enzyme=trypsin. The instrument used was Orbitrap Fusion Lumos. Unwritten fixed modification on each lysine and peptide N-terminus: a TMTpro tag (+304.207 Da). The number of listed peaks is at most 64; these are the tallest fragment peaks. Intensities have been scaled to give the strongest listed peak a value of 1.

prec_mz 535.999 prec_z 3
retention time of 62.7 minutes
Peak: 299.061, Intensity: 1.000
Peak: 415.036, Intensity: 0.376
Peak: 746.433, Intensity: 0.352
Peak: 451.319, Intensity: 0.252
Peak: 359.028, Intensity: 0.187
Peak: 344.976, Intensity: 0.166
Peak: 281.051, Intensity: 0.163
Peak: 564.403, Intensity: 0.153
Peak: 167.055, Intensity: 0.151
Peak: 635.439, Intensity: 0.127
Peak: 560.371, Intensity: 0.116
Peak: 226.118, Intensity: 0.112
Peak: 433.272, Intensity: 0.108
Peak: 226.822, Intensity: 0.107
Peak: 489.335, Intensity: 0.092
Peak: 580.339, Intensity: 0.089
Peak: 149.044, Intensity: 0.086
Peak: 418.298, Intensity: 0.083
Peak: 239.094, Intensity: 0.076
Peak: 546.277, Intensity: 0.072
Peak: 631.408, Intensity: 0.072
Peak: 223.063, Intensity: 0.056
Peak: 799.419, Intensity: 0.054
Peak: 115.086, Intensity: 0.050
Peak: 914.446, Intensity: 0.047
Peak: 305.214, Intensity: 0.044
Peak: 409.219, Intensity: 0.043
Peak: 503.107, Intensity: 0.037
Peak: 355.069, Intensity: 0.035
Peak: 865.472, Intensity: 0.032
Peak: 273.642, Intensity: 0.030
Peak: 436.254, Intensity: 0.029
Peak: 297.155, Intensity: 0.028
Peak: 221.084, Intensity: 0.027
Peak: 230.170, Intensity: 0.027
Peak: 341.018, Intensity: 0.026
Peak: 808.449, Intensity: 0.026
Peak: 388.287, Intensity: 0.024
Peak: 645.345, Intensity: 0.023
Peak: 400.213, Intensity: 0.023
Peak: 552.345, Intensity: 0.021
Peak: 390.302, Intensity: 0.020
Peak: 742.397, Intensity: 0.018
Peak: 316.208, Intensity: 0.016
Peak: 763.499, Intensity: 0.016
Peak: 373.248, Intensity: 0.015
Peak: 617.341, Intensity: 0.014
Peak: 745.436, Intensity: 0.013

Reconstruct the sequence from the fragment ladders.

The neutral mass calculated from the precursor m/z 535.999 and charge 3+ is 1604.975 Da.

y ladder (C-terminus first), start = water + proton (19.018):
y1 451.319: +432.301 = K(+304.21)
y2 564.403: +113.084 = L/I
y3 635.439: +71.036 = A
y4 763.499: +128.060 = Q
MH+ - last y ion: 842.48 = a gap that this step does not resolve

b series, N-terminal residue first, counted from a proton (1.007):
b1 418.298: +417.291 = L/I with the terminal +304.21
b2 489.335: +71.037 = A
b3 560.371: +71.036 = A
b4 631.408: +71.037 = A
b5 746.433: +115.025 = D

Between the cleavages of b 746.433 and y 763.499, by the precursor mass: 97.06 = P

LAAADPQALK, calculated mass 1604.975 Da, is the peptide that was matched. Note that the steps do not separate L from I.

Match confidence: confident, 99%
Peak assignments: 297.155 internal-PQA; 305.214 intact tag; 390.302 a1; 418.298 b1; 451.319 y1; 489.335 b2; 560.371 b3; 564.403 y2; 631.408 b4; 635.439 y3; 746.433 b5; 763.499 y4